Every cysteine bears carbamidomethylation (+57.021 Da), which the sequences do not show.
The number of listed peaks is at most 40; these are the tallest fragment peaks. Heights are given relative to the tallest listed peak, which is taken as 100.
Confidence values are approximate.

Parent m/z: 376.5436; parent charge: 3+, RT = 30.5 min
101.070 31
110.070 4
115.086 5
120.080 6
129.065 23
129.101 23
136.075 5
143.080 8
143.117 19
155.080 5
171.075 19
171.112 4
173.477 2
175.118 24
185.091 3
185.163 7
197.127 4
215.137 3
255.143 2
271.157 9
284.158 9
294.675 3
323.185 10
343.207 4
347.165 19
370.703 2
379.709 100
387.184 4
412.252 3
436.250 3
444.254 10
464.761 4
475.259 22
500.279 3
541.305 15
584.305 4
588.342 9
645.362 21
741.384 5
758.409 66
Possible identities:
1) GAAGLP(ox)GLKGDR | 90%
PTMs: oxidation on P6
Matched intensity: 79%
Backbone bonds with an ion: 9 of 11
Observed mass: 1126.609 Da
Order taken from the database: G1-A2, G10-D11
Ion assignments: y1 175.118, y3 347.165, y4 475.259, y5 588.342, y5 2+ 294.675, y6 645.362, y6 2+ 323.185, y7 758.409, y7 2+ 379.709, y8 2+ 436.250, y9 2+ 464.761, y10 2+ 500.279, b2 129.065, y7-NH3 741.384, y7-H2O 2+ 370.703, a2 101.070, internal AA-CO 115.086, internal AA 143.080, internal GL-CO 143.117, internal P(ox)G 171.075, internal GL 171.112, internal GLP(ox) 284.158, internal P(ox)GLK 412.252

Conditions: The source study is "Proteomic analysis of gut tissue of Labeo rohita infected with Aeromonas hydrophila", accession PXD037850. The sample under study is from Labeo rohita. Sample details: material: intestine tissue; treatment: vehicle (PBS injection); time: 48 hours post infection. Enzymatic digestion was performed using trypsin. Data were collected with HCD fragmentation on Orbitrap Fusion.